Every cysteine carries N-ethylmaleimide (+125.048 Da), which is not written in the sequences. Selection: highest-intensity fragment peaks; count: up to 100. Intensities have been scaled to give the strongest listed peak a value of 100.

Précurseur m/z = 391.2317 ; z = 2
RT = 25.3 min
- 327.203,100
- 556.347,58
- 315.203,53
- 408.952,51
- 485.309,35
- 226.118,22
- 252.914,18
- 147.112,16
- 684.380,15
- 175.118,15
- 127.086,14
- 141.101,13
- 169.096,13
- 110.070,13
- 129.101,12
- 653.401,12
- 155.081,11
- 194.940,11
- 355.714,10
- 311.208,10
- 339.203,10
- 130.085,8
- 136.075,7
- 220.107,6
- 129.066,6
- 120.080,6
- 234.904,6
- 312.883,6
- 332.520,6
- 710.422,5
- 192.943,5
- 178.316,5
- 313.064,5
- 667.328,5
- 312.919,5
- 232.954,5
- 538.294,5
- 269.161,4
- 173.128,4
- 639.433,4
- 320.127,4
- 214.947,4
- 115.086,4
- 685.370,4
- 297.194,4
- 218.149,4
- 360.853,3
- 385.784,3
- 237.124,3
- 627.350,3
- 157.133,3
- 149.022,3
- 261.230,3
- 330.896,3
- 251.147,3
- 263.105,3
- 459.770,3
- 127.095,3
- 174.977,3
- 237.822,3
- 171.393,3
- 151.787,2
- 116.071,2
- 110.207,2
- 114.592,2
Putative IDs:
1) AGPAGLPAK	confident
Mods: none
Precursor mass error: -0.7 ppm
Share of listed intensity explained: 59%
Backbone bonds with an ion: 7 of 8
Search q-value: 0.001
Neutral mass: 780.449 Da
Ions assigned: 147.112: y(1)+, 218.149: y(2)+, 315.203: y(3)+, 485.309: y(5)+, 556.347: y(6)+, 653.401: y(7)+, 327.203: y(7)++, 710.422: y(8)+, 355.714: y(8)++, 129.066: b(2)+, 226.118: b(3)+, 129.101: y(1)-H2O+, 130.085: y(1)-NH3+, 297.194: y(3)-H2O+, 127.086: GP-CO internal, 141.101: PA-CO internal, 155.081: GP internal, 169.096: PA internal, 339.203: PAGL internal

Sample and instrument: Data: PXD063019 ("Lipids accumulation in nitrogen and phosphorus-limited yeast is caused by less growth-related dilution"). Organisms in this study: Yarrowia lipolytica and Rhodotorula toruloides. Sample conditions: strain: IFO0880; material: cells; method: label-free data-dependent acquisition, Orbitrap Fusion Lumos. Protease: trypsin. Frag. method: HCD.